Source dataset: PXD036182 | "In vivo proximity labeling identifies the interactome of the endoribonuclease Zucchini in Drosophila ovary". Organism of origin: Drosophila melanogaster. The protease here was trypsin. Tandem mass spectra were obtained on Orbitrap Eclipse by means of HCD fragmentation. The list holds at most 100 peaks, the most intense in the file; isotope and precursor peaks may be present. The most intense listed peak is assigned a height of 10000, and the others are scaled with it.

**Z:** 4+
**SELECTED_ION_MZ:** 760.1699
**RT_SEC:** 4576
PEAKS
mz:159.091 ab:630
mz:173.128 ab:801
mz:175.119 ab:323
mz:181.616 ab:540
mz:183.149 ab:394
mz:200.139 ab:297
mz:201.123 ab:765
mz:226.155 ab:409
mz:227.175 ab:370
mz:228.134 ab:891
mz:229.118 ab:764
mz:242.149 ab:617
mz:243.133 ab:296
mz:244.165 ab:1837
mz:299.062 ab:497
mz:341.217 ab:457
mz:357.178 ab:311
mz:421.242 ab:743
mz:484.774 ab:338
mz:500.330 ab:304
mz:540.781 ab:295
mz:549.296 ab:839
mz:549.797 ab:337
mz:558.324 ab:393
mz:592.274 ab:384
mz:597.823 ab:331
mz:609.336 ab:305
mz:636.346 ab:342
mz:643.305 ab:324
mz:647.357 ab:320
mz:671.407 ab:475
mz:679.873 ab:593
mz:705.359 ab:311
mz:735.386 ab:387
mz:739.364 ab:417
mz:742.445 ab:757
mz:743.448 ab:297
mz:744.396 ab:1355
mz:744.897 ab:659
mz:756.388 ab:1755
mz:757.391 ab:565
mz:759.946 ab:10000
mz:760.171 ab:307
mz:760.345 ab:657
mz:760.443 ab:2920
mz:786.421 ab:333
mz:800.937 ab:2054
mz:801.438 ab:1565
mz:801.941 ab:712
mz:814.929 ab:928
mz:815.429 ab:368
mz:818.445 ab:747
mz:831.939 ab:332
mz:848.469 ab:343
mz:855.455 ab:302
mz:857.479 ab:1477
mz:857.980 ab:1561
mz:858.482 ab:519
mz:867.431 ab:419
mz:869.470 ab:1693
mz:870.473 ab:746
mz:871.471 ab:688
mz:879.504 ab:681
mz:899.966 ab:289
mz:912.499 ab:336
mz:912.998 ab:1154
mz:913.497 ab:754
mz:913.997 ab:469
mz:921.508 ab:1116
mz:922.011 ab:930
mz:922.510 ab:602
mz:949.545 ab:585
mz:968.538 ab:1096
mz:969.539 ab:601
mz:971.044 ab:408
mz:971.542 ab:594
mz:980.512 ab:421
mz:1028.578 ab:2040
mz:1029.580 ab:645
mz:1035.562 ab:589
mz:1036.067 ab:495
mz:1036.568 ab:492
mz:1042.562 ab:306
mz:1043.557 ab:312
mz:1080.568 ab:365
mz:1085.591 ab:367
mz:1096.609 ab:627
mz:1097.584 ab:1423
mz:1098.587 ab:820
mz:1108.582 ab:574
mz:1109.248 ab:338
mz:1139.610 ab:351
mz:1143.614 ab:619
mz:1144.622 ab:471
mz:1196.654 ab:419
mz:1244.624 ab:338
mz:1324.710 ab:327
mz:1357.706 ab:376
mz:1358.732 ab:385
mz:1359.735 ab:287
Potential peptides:
1. LDDK(+57.02)NLLVEVQLLESKTYHALSNLPK	0.60
2. LDD(+57.02)KNLLVEVQLLESKTYHALSNLPK	0.10
3. something unlisted	0.30
Same sequence; the site is what is uncertain.
Peak identities, assuming the first: 800.94: y14++; 244.17: y2+; 756.39: b6+; 869.47: b7+; 801.44: y14++ M+1; 857.98: y15++ M+1; 857.48: y15++; 1097.58: b9+; 744.40: y13++; 913.00: y16-NH3++; 921.51: y16++; 968.54: b8+; 922.01: y16++ M+1; 228.13: internal NL; 549.30: b9++; 1098.59: b9+ M+1; 201.12: a2+; 229.12: b2+; 742.45: y7+; 913.50: y16-NH3++ M+1; 870.47: b7+ M+1; 801.94: y14++ M+2; 871.47: b7+ M+2; 879.50: y8+; 744.90: y13++ M+1; 1143.61: y10+; 242.15: internal QL; 922.51: y16++ M+2; 969.54: b8+ M+1; 971.54: y17++ M+1; 679.87: y12++; 1035.56: y18++; 757.39: b6+ M+1; 858.48: y15++ M+2; 1036.07: y18++ M+1; 1036.57: y18++ M+2; 671.41: y6+; 1144.62: y10+ M+1; 914.00: y16-NH3++ M+2; 341.22: internal NLL; 1196.65: b10+; 739.36: b6-NH3+; 226.16: y2-H2O+; 971.04: y17++; 558.32: y5+; 735.39: y13-H2O++; 1358.73: y12+; 227.18: internal LL; 1139.61: b19-H2O++; 848.47: y15-H2O++; 484.77: b8++; 549.80: b9++ M+1; 912.50: y16-H2O++; 1324.71: b11+; 643.31: b5+; 1043.56: y9+ M+1; 357.18: internal EVQ; 760.17: parent++++; 1042.56: y9+; 200.14: internal NL-CO; 743.45: y7+ M+1; 243.13: internal LE; 540.78: b9-NH3++; 1359.74: y12+ M+1